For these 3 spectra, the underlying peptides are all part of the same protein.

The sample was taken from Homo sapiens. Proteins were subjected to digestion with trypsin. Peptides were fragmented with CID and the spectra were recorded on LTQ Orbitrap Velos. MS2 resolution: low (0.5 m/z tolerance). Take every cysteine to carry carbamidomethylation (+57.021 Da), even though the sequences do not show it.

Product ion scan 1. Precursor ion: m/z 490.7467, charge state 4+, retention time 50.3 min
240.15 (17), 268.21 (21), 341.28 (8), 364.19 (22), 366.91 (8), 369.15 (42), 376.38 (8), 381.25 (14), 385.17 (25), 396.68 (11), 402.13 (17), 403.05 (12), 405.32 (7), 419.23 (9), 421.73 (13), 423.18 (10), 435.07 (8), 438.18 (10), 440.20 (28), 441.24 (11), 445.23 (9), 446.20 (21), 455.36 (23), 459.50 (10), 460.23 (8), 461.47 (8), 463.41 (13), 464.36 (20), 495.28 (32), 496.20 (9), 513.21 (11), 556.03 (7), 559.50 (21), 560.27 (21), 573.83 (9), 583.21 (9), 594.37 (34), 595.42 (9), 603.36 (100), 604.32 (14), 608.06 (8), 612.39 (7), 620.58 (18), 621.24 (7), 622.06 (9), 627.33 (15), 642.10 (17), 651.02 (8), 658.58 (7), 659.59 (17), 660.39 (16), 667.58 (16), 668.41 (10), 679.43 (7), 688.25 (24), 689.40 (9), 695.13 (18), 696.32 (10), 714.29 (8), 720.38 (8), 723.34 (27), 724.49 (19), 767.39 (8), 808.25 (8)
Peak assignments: y3 385.17 | b7^2 421.73 | b4-H2O or y4-H2O 495.28 | y4 or b4 513.21 | y11-H2O^2 594.37 | y11^2 603.36 | y12-H2O^2 651.02
Top hit: SK(+8.01)CEELSGLHGQLQEAR(+10.01) (95%)

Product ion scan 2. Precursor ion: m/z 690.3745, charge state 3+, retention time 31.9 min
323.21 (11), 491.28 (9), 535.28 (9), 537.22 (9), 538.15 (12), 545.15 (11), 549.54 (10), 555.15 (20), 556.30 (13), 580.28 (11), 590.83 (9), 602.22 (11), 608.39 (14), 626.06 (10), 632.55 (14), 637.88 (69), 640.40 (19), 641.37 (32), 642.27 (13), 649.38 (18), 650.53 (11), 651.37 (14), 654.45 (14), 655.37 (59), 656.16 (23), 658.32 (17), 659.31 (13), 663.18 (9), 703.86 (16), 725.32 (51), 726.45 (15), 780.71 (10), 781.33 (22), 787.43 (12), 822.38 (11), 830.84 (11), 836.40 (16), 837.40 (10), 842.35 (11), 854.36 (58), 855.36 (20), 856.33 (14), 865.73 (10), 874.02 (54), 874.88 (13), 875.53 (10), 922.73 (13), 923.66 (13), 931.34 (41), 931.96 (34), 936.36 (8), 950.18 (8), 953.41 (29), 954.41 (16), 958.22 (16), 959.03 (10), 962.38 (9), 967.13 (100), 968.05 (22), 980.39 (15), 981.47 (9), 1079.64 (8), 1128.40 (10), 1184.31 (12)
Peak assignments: y5-H2O 537.22 | y5-NH3 538.15 | y10^2 545.15 | y5 555.15 | b6 580.28 | b12^2 608.39 | y7 725.32 | y7 isotope 726.45 | y15^2 781.33 | b8 822.38 | y16^2 830.84 | y8-H2O 836.40 | y8-H2O isotope 837.40 | y8 854.36 | y8 isotope 855.36 | y17^2 874.02 | y18^2 931.34 | y9 953.41 | y9 isotope 954.41 | b10-H2O 962.38 | y19^2 967.13 | b10 980.39 | b10 isotope 981.47
Top hit: K(+8.01)ADSVANQGTK(+8.01)VEGITNQGK(+8.01) (99%)

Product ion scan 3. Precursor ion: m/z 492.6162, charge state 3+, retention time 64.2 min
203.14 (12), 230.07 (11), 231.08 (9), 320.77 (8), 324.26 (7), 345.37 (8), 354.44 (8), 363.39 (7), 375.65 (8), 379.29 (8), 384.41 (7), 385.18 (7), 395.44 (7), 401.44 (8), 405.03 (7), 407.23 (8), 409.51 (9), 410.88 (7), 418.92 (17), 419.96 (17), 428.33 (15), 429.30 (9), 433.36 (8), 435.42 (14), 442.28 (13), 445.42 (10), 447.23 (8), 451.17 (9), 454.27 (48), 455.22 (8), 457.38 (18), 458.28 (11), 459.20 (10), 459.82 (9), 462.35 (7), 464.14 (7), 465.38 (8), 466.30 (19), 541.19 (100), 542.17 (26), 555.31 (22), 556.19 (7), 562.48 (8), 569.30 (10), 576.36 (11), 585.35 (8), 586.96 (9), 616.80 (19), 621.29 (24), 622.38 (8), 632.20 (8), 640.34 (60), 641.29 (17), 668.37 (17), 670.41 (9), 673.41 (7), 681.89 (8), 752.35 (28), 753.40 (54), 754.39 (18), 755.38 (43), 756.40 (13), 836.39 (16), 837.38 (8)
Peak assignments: y6^2 320.77 | y7^2 385.18 | b7^2 418.92 | y8^2 428.33 | y4 454.27 | y4 isotope 455.22 | y5 541.19 | y5 isotope 542.17 | b5 621.29 | b5 isotope 622.38 | y6 640.34 | y6 isotope 641.29 | y12^2 681.89 | b7 836.39
Top hit: LK(+8.01)ELESQVSGLEK(+8.01) (99%)

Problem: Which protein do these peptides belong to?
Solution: Ribosome-binding protein 1 (RRBP1, Q9P2E9).

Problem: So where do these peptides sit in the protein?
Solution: KADSVANQGTKVEGITNQGK (549-568), SKCEELSGLHGQLQEAR (931-947), LKELESQVSGLEK (989-1001).

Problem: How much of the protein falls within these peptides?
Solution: 50 out of 1410 residues (4%).